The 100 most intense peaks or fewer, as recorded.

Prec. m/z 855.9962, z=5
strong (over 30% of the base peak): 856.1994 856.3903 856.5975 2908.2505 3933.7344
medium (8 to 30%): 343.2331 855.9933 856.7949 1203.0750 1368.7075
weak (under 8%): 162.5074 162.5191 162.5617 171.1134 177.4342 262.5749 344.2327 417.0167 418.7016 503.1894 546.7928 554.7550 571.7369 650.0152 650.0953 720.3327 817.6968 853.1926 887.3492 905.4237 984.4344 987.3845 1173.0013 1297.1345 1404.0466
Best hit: YRPSSEHHNDNFSLSTIAEGSHPNDDPNSQNKLEDPVK (uncertain)
Marked peaks:
343.23 → y(3)
1368.71 → y(12)
905.42 → y(16)^2
720.33 → b(6)
554.76 → b(9)^2
2908.25 → b(26)
3933.73 → b(35)
855.99 → precursor^5
856.20 → precursor^5+i

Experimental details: Source species: Carassius carassius. Sample conditions: material: brain; extract: phosphopeptides (TiO2 enrichment). The digest was prepared with trypsin. Tandem mass spectra were obtained on Q Exactive.